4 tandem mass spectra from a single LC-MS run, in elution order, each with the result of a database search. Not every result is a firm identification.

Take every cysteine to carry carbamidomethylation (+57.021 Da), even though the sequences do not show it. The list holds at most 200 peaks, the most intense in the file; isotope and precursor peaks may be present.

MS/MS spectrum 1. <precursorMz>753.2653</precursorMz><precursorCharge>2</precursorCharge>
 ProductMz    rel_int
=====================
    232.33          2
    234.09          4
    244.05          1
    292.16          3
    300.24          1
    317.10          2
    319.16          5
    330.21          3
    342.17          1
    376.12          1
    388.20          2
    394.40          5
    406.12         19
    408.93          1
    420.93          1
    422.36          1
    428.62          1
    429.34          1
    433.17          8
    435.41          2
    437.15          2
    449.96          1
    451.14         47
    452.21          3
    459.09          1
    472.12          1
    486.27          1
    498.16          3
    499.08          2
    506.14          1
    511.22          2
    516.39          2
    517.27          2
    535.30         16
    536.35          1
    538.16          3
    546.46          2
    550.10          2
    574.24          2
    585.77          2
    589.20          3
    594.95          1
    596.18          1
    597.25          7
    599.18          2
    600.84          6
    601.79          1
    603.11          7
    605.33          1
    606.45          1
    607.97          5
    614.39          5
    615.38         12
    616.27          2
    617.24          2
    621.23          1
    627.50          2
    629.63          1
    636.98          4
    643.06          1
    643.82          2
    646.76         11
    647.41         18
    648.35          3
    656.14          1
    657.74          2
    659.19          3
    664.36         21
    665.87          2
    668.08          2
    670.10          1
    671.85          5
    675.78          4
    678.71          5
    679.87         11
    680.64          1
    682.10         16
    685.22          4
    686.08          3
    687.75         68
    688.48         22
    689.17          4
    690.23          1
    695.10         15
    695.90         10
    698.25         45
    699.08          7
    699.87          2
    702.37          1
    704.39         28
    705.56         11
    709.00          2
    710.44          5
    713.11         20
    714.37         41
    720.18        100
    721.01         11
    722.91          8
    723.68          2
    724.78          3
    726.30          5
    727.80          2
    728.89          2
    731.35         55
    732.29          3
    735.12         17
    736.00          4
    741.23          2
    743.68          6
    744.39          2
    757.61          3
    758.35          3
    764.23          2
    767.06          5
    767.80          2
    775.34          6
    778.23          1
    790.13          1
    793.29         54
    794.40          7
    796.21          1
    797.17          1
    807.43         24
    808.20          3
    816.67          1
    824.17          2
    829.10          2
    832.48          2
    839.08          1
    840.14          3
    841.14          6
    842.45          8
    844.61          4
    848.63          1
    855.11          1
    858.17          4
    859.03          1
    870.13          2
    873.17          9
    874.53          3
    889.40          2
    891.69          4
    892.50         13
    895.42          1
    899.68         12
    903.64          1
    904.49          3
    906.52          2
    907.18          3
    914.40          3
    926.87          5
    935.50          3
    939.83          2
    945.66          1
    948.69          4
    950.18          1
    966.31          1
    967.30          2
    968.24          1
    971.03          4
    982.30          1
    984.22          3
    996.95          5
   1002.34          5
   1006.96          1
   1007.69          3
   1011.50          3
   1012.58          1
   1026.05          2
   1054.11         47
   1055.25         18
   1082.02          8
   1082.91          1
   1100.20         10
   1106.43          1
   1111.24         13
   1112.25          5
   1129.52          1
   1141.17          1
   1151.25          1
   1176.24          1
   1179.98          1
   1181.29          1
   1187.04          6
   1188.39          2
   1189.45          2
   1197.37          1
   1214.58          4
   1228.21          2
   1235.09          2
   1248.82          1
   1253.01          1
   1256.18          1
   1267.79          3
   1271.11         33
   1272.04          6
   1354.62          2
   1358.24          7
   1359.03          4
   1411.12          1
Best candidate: DSDT[Phospho]DVEEESSGR
Match confidence: fair, 65%
Other candidates: DS[Phospho]DTDVEEESSGR [speculative, 35%]
Positional isomers that this scan does not fully resolve.
Species: Mus musculus
Ions assigned, assuming the first: 319.16 is y3, 406.12 is y4, 517.27 is y5-H2O, 535.30 is y5, 536.35 is y5 13C, 615.38 is b6-H3PO4, 616.27 is b6-H3PO4 13C, 646.76 is y12-H3PO4++, 664.36 is y6, 695.10 is b6-H2O, 704.39 is precursor-H3PO4++, 713.11 is b6, 775.34 is y7-H2O, 793.29 is y7, 794.40 is y7 13C, 842.45 is b7, 873.17 is b8-H3PO4, 892.50 is y8, 1002.34 is b9-H3PO4, 1100.20 is b9, 1188.39 is y10, 1189.45 is y10 13C

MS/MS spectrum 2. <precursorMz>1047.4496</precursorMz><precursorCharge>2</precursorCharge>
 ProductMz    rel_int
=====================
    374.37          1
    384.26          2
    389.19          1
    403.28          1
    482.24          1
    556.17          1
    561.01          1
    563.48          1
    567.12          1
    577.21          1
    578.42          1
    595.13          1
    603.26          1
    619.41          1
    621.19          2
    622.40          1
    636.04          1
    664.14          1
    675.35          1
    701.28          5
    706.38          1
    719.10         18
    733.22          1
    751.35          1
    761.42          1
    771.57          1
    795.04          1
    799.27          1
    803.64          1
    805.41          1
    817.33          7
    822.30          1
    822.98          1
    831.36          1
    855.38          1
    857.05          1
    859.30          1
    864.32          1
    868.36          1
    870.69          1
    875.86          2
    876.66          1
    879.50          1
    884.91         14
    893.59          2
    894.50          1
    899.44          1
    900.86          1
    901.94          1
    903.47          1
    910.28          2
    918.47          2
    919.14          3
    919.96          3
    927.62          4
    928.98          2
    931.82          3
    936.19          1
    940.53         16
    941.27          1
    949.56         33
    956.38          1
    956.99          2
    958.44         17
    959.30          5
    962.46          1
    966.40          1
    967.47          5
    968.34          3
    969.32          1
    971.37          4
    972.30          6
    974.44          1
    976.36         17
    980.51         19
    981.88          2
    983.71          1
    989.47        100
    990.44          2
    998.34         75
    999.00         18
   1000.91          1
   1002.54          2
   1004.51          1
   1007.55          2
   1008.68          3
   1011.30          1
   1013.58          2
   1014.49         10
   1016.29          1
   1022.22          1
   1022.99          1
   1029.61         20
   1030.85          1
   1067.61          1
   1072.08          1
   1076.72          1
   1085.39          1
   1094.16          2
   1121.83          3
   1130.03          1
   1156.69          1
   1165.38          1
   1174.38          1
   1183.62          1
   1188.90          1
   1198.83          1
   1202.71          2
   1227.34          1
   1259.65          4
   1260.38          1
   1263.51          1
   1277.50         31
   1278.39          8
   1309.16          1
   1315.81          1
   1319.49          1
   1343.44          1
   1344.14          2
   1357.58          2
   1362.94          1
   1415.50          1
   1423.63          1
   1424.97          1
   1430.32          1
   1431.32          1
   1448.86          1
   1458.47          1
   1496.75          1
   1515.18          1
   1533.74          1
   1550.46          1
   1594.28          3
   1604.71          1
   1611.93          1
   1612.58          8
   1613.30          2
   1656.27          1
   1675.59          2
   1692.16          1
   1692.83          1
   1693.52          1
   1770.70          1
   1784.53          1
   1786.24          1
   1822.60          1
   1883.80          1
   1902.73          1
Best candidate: GTS[Phospho]RPGT[Phospho]PSAEAASTSSTLR
Match confidence: fair, 80%
Other candidates: GT[Phospho]SRPGT[Phospho]PSAEAASTSSTLR [speculative, 5%]
Positional isomers that this scan does not fully resolve.
Species: Mus musculus
Ions assigned, assuming the first: 719.10 is b7-H3PO4, 817.33 is b7, 875.86 is y17-H2O++, 884.91 is y17++, 998.34 is precursor-H3PO4++, 1259.65 is y13-H2O, 1277.50 is y13, 1278.39 is y13 13C, 1612.58 is y16

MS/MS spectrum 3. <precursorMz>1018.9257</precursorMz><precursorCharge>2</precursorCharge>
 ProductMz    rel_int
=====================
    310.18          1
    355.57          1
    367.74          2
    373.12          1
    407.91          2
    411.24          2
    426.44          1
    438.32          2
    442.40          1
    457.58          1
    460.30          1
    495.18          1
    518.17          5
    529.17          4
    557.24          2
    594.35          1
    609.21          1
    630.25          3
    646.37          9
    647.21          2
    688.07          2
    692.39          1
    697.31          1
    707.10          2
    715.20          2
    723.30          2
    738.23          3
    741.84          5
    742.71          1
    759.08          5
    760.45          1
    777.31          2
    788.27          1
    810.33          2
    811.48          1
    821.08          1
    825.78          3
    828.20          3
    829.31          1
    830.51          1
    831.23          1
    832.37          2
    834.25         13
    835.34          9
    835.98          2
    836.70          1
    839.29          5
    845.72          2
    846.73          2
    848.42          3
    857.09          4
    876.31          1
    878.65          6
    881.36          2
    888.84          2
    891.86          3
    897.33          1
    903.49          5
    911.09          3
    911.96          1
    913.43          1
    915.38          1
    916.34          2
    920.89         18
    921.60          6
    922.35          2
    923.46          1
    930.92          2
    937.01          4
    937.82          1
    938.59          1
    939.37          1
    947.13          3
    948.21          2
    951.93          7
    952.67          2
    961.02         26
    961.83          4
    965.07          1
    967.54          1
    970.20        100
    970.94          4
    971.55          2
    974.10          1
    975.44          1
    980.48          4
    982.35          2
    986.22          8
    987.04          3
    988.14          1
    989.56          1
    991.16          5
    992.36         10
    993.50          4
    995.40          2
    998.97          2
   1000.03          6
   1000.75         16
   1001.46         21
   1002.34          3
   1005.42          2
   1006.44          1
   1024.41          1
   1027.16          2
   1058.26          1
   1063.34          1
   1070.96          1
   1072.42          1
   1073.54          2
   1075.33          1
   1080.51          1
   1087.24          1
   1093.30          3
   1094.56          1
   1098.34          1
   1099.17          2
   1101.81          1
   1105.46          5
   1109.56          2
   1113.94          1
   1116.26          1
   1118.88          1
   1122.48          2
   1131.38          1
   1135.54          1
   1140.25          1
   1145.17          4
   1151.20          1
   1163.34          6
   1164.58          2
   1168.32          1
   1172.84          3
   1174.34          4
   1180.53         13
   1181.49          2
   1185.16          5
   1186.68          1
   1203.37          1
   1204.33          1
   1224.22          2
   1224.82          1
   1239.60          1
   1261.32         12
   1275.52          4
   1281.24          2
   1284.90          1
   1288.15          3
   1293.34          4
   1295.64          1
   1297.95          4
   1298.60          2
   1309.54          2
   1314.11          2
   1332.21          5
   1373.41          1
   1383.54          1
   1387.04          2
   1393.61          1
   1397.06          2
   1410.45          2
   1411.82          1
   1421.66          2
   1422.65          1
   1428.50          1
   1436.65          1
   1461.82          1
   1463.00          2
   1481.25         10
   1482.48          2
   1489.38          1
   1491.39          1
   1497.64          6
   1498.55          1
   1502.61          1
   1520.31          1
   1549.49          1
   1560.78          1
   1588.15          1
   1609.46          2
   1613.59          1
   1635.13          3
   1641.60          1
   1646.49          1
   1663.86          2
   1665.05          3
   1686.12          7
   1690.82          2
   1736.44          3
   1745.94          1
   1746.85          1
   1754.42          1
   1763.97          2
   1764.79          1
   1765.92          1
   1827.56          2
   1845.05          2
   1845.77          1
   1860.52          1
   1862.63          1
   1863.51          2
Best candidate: S[Phospho]ATLSSTESTASGMQDEVR
Match confidence: tentative, 45%
Other candidates: SATLS[Phospho]STESTASGMQDEVR [speculative, 25%]; SAT[Phospho]LSSTESTASGMQDEVR [speculative, 20%]; SATLSS[Phospho]TESTASGMQDEVR [speculative, 5%]
Positional isomers that this scan does not fully resolve.
Species: Mus musculus
Ions assigned, assuming the first: 518.17 is y4, 529.17 is b6-H3PO4, 630.25 is b7-H3PO4, 646.37 is y5, 647.21 is y5 13C, 777.31 is y6, 834.25 is y7, 839.29 is b8-H2O, 903.49 is y8-H2O, 916.34 is a9, 921.60 is y8, 970.20 is precursor-H3PO4++, 992.36 is y9, 993.50 is y9 13C, 1105.46 is b12-H3PO4, 1180.53 is y11, 1181.49 is y11 13C, 1421.66 is b15-H3PO4, 1422.65 is b15-H3PO4 13C, 1497.64 is y14, 1498.55 is y14 13C

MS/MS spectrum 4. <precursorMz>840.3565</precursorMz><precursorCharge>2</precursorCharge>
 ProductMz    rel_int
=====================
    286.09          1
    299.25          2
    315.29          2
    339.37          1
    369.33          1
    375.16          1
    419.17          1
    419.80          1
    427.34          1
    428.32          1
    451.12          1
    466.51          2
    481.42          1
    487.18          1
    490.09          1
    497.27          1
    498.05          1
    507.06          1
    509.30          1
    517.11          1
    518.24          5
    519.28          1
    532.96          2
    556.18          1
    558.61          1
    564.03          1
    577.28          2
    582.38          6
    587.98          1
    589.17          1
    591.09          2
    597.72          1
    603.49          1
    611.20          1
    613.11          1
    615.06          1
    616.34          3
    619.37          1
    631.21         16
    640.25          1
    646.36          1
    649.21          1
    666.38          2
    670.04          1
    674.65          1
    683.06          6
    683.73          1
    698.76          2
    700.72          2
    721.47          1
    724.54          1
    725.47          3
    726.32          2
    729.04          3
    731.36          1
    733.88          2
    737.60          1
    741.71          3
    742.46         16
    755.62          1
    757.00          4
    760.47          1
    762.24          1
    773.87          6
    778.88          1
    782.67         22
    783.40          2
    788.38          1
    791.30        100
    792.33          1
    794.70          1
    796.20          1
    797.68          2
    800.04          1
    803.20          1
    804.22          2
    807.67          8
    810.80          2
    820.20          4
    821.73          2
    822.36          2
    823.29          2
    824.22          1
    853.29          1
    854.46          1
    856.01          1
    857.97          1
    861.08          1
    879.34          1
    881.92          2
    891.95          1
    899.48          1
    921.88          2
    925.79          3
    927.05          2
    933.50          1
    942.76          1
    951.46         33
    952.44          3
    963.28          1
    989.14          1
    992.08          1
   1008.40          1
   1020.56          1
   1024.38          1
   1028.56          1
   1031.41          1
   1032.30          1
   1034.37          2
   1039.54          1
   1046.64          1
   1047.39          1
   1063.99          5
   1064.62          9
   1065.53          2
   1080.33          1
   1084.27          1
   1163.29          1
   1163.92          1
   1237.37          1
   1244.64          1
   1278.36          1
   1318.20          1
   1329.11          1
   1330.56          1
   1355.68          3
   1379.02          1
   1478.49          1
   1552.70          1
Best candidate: S[Phospho]FSDVLPES[Phospho]PKSAR
Match confidence: good, 85%
Other candidates: S[Phospho]FSDVLPESPKS[Phospho]AR [speculative, 10%]
Positional isomers that this scan does not fully resolve.
Chemical formula: C66H108N18O29P2
Intensity explained: 51%
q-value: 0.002
Species: Mus musculus
Ions assigned, assuming the first: 518.24 is b5-H3PO4, 519.28 is b5-H3PO4 13C, 532.96 is y9++, 582.38 is y10++, 591.09 is y11-H3PO4++, 616.34 is b5, 631.21 is b6-H3PO4 or y11-H2O++, 725.47 is y6, 726.32 is y6 13C, 757.00 is y13++, 791.30 is precursor-H3PO4++, 951.46 is y8, 952.44 is y8 13C, 1064.62 is y9

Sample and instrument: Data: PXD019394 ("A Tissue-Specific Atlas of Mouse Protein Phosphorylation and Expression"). In terms of species, the sample is from Mus musculus. Conditions of this sample: run type: fraction series; material: testis; extract: phosphopeptides, SCX-IMAC enrichment; fraction: 4. Enzyme: trypsin. Which instrument and fragmentation? LTQ Orbitrap and CID. Fragment m/z values are accurate only to about 0.5.